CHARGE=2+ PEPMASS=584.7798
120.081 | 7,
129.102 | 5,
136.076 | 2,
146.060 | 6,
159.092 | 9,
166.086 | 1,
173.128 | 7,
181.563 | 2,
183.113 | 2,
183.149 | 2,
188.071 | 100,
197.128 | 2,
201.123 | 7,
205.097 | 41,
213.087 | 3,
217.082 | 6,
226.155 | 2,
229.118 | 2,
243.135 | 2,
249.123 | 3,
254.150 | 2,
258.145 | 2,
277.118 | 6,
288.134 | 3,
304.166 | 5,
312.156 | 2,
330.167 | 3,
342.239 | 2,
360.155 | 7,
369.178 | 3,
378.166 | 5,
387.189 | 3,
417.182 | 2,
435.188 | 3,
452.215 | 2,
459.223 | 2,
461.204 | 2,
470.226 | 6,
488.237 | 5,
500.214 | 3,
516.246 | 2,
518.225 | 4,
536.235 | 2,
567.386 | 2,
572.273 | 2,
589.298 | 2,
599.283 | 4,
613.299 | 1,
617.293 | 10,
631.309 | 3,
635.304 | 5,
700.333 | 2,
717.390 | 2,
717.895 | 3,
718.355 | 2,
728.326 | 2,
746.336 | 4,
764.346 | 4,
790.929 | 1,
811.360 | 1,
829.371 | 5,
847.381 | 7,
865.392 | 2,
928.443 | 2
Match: TDIGTFETVW
Probability: 99%
Mods: none; Precursor error: +0.2 ppm; Intensity explained: 39%; Backbone bonds with an ion: 8 of 9; Protein's organism: Homo sapiens; Order not fixed by the main ion series: T1-D2
Ion assignments:
120.081 | 7 "immonium F",
129.102 | 5 "?",
136.076 | 2 "?",
146.060 | 6 "?",
159.092 | 9 "immonium W",
166.086 | 1 "?",
173.128 | 7 "?",
181.563 | 2 "?",
183.113 | 2 "?",
183.149 | 2 "?",
188.071 | 100 "?",
197.128 | 2 "?",
201.123 | 7 "?",
205.097 | 41 "y1",
213.087 | 3 "?",
217.082 | 6 "b2",
226.155 | 2 "?",
229.118 | 2 "?",
243.135 | 2 "?",
249.123 | 3 "?",
254.150 | 2 "?",
258.145 | 2 "?",
277.118 | 6 "?",
288.134 | 3 "?",
304.166 | 5 "y2",
312.156 | 2 "b3-H2O",
330.167 | 3 "b3",
342.239 | 2 "?",
360.155 | 7 "int(TFE-H2O)",
369.178 | 3 "b4-H2O",
378.166 | 5 "int(TFE)",
387.189 | 3 "b4",
417.182 | 2 "?",
435.188 | 3 "int(GTFE)",
452.215 | 2 "?",
459.223 | 2 "?",
461.204 | 2 "?",
470.226 | 6 "b5-H2O",
488.237 | 5 "b5",
500.214 | 3 "?",
516.246 | 2 "y4-H2O",
518.225 | 4 "?",
536.235 | 2 "?",
567.386 | 2 "?",
572.273 | 2 "?",
589.298 | 2 "?",
599.283 | 4 "?",
613.299 | 1 "?",
617.293 | 10 "b6-H2O",
631.309 | 3 "?",
635.304 | 5 "b6",
700.333 | 2 "?",
717.390 | 2 "?",
717.895 | 3 "?",
718.355 | 2 "?",
728.326 | 2 "?",
746.336 | 4 "b7-H2O",
764.346 | 4 "b7",
790.929 | 1 "?",
811.360 | 1 "?",
829.371 | 5 "?",
847.381 | 7 "b8-H2O",
865.392 | 2 "b8",
928.443 | 2 "?"

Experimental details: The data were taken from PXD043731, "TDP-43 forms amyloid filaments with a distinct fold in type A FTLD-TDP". In terms of species, the sample is from Homo sapiens. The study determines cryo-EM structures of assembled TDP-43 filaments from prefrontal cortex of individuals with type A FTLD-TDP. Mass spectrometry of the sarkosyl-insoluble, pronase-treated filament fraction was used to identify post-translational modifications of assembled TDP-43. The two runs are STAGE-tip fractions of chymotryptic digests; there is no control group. Peptides were produced with chymotrypsin as the protease. How were the spectra acquired? On Orbitrap Eclipse, using HCD.